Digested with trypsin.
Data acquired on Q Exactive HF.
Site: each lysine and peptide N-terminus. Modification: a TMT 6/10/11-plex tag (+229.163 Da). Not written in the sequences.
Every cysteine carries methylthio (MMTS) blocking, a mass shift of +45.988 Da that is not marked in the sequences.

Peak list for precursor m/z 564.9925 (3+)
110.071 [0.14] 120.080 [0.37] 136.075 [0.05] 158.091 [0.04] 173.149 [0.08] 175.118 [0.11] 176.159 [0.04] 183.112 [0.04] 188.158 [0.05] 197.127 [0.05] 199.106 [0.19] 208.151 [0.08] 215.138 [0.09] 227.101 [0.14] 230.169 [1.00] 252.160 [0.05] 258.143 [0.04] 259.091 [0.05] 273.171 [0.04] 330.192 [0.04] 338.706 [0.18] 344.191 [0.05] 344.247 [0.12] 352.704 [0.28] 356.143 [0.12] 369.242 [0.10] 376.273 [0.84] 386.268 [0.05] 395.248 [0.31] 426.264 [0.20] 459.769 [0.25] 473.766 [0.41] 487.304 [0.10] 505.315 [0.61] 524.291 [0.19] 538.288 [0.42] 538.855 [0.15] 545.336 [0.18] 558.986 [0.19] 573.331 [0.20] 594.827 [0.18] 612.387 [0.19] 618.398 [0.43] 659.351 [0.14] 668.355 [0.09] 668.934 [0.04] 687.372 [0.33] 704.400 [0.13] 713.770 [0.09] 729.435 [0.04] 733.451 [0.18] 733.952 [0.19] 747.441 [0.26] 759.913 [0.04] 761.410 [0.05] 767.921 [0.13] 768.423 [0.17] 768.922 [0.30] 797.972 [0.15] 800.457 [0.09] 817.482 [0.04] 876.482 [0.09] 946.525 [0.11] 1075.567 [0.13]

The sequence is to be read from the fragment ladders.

In neutral form, the 3+ precursor at m/z 564.9925 has a mass of 1691.956 Da.

y ions read from the C-terminal end; the starting point is water plus a proton (19.018):
y1 376.273: +357.255 = K(+229.16)
y2 505.315: +129.042 = E
y3 618.398: +113.083 = L/I
y4 747.441: +129.043 = E
y5 876.482: +129.041 = E
Last y ion to MH+: 816.48 = a stretch that the mass alone does not identify

Beginning at a proton (1.007), read the b ions from the N-terminus:
b1 386.268: +385.261 = R with the terminal +229.16
b 704.400: +318.132 = a stretch that the mass alone does not identify
b 817.482: +113.082 = L/I
b 946.525: +129.043 = E
b 1075.567: +129.042 = E
Spacing between the final b ion and MH+ minus water: 599.39 = a stretch that the mass alone does not identify

So far the sequence reads R[318.132]LEELEK, with masses in place of the unread parts. I and L are not distinguished.

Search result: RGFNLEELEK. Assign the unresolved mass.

318.132: GFN, 318.133 by calculation
Its calculated mass is 1691.961 Da, and the precursor gives 1691.956.

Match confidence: confident, 99%
Peak annotations: imm. F = 120.080 | tag ion = 230.169 | internal-EE = 259.091 | b4-NH3²⁺ = 344.191 | b4²⁺ = 352.704 | y1 = 376.273 | b1 = 386.268 | b2-NH3 = 426.264 | b6²⁺ = 473.766 | y2-H2O = 487.304 | y2 = 505.315 | b7²⁺ = 538.288 | p-H2O³⁺ = 558.986 | b3-NH3 = 573.331 | b8²⁺ = 594.827 | y3 = 618.398 | b9²⁺ = 659.351 | b4-NH3 = 687.372 | b4 = 704.400 | y4-H2O = 729.435 | y4 = 747.441 | b5-NH3 = 800.457 | b5 = 817.482 | y5 = 876.482 | b6 = 946.525 | b7 = 1075.567